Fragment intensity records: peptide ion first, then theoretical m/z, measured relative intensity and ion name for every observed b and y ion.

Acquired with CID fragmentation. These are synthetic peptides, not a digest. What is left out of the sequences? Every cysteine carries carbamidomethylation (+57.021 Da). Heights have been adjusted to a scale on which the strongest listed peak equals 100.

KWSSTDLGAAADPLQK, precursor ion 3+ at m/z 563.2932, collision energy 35
275.1714; 2 [y2],
336.1898; 1 [y6^2],
371.7083; 10 [y7^2],
407.2269; 5 [y8^2],
409.7058; 1 [b7^2],
435.7376; 6 [y9^2],
438.2165; 4 [b8^2],
473.7351; 21 [b9^2],
485.3082; 15 [y4],
492.2797; 3 [y10^2],
509.2536; 49 [b10^2],
544.7722; 36 [b11^2],
549.7931; 9 [y11^2],
600.3351; 30 [y5],
602.2856; 22 [b12^2],
671.3723; 47 [y6],
705.3203; 4 [b6],
707.3541; 100 [b14^2],
742.4094; 19 [y7],
771.3834; 53 [b15^2],
813.4465; 3 [y8],
818.4043; 8 [b7],
870.4680; 3 [y9],
875.4258; 5 [b8],
946.4629; 9 [b9],
1017.5000; 1 [b10]

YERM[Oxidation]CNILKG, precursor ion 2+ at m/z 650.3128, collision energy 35
204.1343; 11 [y2],
293.1132; 1 [b2],
317.2183; 8 [y3],
430.3024; 3 [y4],
435.6653; 6 [b6^2],
449.2143; 3 [b3],
492.2073; 22 [b7^2],
504.2599; 16 [y8^2],
544.3453; 3 [y5],
548.7493; 10 [b8^2],
568.7812; 2 [y9^2],
596.2497; 7 [b4],
612.7968; 10 [b9^2],
756.2803; 3 [b5],
851.4114; 2 [y7],
870.3233; 7 [b6],
983.4073; 34 [b7],
1096.4915; 100 [b8]

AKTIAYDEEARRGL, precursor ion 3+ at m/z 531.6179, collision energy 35
200.1394; 9 [b2],
286.6850; 4 [y5^2],
301.1870; 1 [b3],
351.2063; 3 [y6^2],
414.2711; 2 [b4],
415.7276; 13 [y7^2],
473.2411; 1 [y8^2],
511.2455; 1 [b9^2],
554.7727; 4 [y9^2],
590.2913; 13 [y10^2],
646.8333; 28 [y11^2],
697.3572; 100 [y12^2],
763.3985; 2 [b7]

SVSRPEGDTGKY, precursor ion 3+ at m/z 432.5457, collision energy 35
182.0812; 2 [y1],
187.1077; 24 [b2],
367.1976; 1 [y3],
414.6960; 3 [b8^2],
465.2198; 2 [b9^2],
468.2453; 4 [y4],
511.7487; 2 [y9^2],
555.2647; 100 [y10^2],
557.7780; 2 [b11^2],
604.7990; 2 [y11^2],
640.2937; 1 [y6]

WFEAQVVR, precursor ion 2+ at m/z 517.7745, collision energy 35
175.1190; 8 [y1],
274.1874; 11 [y2],
286.6794; 2 [y5^2],
334.1550; 31 [b2],
373.2558; 13 [y3],
424.7349; 5 [y7^2],
463.1976; 14 [b3],
501.3144; 23 [y4],
534.2347; 4 [b4],
572.3515; 32 [y5],
662.2933; 3 [b5],
701.3940; 100 [y6],
761.3617; 5 [b6],
848.4625; 14 [y7],
860.4301; 5 [b7]

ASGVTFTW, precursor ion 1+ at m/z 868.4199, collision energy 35
306.1448; 18 [y2],
315.1663; 5 [b4],
416.2140; 14 [b5],
453.2133; 12 [y3],
554.2609; 28 [y4],
563.2824; 70 [b6],
664.3301; 100 [b7],
710.3508; 14 [y6],
797.3828; 4 [y7]

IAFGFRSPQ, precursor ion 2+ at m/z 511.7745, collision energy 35
185.1284; 12 [b2],
244.1292; 5 [y2],
317.6690; 1 [y5^2],
331.1612; 4 [y3],
332.1969; 8 [b3],
389.2183; 7 [b4],
390.2136; 2 [b7^2],
419.7140; 100 [y7^2],
438.7400; 2 [b8^2],
455.2325; 7 [y8^2],
487.2623; 12 [y4],
536.2867; 4 [b5],
634.3307; 18 [y5],
691.3522; 33 [y6],
692.3879; 17 [b6],
779.4199; 8 [b7],
838.4206; 42 [y7],
909.4577; 5 [y8]

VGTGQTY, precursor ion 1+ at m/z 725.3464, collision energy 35
258.1448; 4 [b3],
283.1288; 9 [y2],
315.1663; 4 [b4],
411.1874; 17 [y3],
443.2249; 87 [b5],
468.2089; 7 [y4],
544.2725; 100 [b6],
569.2566; 33 [y5],
626.2780; 20 [y6]

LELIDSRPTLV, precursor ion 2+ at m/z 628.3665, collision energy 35
231.1703; 4 [y2],
243.1339; 33 [b2],
356.2180; 44 [b3],
414.2347; 1 [b7^2],
429.2708; 52 [y4],
469.3021; 21 [b4],
507.3031; 17 [y9^2],
513.2849; 17 [b9^2],
569.8270; 100 [b10^2],
571.8244; 5 [y10^2],
584.3290; 20 [b5],
585.3719; 16 [y5],
671.3610; 5 [b6],
672.4039; 38 [y6],
787.4308; 97 [y7],
827.4622; 79 [b7],
900.5149; 49 [y8],
924.5149; 1 [b8],
1013.5990; 57 [y9],
1025.5626; 18 [b9],
1138.6466; 16 [b10],
1142.6416; 2 [y10]